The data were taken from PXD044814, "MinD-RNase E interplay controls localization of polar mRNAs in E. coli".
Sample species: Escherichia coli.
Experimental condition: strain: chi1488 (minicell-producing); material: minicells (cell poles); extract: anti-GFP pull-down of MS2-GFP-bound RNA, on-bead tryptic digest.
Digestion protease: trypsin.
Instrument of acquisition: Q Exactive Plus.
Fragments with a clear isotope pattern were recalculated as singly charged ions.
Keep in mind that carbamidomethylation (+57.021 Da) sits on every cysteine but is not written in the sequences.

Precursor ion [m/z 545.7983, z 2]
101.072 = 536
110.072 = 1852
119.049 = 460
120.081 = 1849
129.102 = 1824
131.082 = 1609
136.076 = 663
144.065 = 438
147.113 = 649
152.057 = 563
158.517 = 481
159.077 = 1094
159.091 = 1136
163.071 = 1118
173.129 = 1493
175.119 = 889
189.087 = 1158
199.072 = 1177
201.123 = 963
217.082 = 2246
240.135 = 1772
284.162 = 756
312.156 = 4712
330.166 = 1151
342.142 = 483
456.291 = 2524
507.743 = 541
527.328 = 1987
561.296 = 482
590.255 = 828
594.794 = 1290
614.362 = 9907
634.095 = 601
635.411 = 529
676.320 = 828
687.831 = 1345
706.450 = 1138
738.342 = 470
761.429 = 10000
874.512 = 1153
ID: DTLFSAPIAR (prob. 0.99)
Modified residues: none; Chemical formula: C49H79N13O15; Error: +0.2 ppm; Share of listed intensity explained: 64%; Protein: Carboxy-S-adenosyl-L-methionine synthase (cmoA, Q8XCH6); Precursor neutral mass: 1089.582 Da; Order taken from the database: D1-T2, P7-A9
Fragment matches: 761.429 (y7), 614.362 (y6), 312.156 (b3-18), 456.291 (y4), 217.082 (b2), 527.328 (y5), 120.081 (imm. F), 131.082 (internal SA-28), 199.072 (b2-18), 189.087 (a2), 874.512 (y8), 330.166 (b3), 159.077 (internal SA), 175.119 (y1)